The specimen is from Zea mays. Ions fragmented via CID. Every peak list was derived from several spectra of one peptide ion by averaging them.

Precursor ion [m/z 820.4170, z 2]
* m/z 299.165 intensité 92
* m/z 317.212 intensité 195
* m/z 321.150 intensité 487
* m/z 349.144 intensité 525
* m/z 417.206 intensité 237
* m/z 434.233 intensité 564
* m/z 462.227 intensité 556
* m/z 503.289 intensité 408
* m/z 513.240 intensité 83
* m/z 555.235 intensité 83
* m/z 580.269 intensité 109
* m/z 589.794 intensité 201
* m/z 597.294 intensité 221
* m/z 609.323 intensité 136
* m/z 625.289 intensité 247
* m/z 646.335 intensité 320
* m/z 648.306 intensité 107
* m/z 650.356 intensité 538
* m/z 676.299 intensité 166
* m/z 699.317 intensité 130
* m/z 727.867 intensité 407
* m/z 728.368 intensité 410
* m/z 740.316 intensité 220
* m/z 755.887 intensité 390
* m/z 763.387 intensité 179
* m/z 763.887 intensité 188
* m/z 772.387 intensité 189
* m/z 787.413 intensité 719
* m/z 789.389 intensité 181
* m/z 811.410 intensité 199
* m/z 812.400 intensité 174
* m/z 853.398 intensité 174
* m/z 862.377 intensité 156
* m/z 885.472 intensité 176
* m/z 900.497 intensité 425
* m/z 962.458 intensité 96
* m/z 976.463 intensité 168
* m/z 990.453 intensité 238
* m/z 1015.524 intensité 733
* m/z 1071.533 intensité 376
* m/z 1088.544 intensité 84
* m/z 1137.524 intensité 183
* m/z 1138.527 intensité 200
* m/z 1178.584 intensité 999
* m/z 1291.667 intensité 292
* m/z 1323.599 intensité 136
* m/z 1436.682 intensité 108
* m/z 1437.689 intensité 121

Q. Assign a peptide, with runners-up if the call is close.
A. GGAYLYDIHFWIGK
Posterior probability: 99%

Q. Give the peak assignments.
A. 317.212: y3, 321.150: a4, 349.144: b4, 434.233: a5, 462.227: b5, 503.289: y4, 513.240: int DIHF, 555.235: int YLYD, 589.794: y9++, 597.294: a6, 625.289: b6, 646.335: y10++, 650.356: y5, 727.867: y11++, 728.368: y11++ iso1, 740.316: b7, 763.387: y12++, 763.887: y12++ iso1, 787.413: y6, 811.410: precursor-H2O++, 853.398: b8, 900.497: y7, 962.458: a9, 990.453: b9, 1015.524: y8, 1137.524: b10, 1138.527: b10 iso1, 1178.584: y9, 1291.667: y10, 1323.599: b11, 1436.682: b12, 1437.689: y11-NH3

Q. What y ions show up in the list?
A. y3, y4, y5, y6, y7, y8, y9, y10, y11 and y12.